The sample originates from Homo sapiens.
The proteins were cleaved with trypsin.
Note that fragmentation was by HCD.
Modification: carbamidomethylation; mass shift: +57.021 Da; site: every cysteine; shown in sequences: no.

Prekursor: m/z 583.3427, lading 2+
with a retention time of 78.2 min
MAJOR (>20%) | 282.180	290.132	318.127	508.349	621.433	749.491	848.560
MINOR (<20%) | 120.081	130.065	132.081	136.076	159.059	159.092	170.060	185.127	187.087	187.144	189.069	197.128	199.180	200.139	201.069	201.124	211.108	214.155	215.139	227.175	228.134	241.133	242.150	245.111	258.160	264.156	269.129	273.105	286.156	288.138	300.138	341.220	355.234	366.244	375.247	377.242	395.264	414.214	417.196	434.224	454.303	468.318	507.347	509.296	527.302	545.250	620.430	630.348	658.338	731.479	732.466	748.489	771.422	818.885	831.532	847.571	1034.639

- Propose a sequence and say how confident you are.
  MWVQLLIPR[Label:13C(6)15N(4)] (prob. 0.99)

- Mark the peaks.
  185.127 (y1 +R[Label:13C(6)15N(4)]); 282.180 (y2 +P); 395.264 (y3 +I); 508.349 (y4 +L); 621.433 (y5 +L); 749.491 (y6 +Q); 375.247 (y6++); 848.560 (y7 +V); 1034.639 (y8 +W); 318.127 (b2 +MW); 417.196 (b3 +V); 545.250 (b4 +Q); 658.338 (b5 +L); 771.422 (b6 +L); 732.466 (y6-NH3); 831.532 (y7-NH3); 290.132 (a2); 630.348 (a5); 199.180 (int LL-CO); 200.139 (int VQ-CO); 214.155 (int QL-CO); 227.175 (int LL); 228.134 (int VQ); 242.150 (int QL); 258.160 (int WV-CO); 286.156 (int WV); 341.220 (int VQL); 355.234 (int QLL); 414.214 (int WVQ); 454.303 (int VQLL); 468.318 (int QLLI); 527.302 (int WVQL); 159.092 (imm(W))